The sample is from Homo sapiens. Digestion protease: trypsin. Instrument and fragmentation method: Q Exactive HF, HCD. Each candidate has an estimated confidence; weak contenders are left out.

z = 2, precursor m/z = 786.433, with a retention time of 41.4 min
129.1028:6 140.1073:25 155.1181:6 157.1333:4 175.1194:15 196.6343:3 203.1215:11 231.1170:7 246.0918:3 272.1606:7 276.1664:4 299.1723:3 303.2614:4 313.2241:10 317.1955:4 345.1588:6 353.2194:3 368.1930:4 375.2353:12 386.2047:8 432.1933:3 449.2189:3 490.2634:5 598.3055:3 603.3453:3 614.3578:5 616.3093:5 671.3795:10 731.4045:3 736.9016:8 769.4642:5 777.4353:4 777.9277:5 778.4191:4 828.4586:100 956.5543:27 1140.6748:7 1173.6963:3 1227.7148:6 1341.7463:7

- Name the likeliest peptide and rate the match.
  VMNSK(+56.03)KPQLDVTR - strong, 90%

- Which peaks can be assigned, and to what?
  175.12 (y1), 203.12 (a2), 231.12 (b2), 246.09 (internal MN), 272.16 (internal SK(+56.03)), 276.17 (y2), 313.22 (internal K(+56.03)K), 345.16 (b3), 368.19 (internal NSK(+56.03)-H2O), 375.24 (y3), 386.20 (internal NSK(+56.03)), 432.19 (b4), 490.26 (y4), 598.31 (b5-H2O), 603.35 (y5), 614.36 (y10++), 616.31 (b5), 671.38 (y11++), 731.40 (y6), 736.90 (y12++), 777.44 (precursor-H2O++), 777.93 (precursor-NH3++), 828.46 (y7), 956.55 (y8), 1140.67 (y9), 1227.71 (y10), 1341.75 (y11)

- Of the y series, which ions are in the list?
  y1, y2, y3, y4, y5, y6, y7, y8, y9, y10, y11 and y12.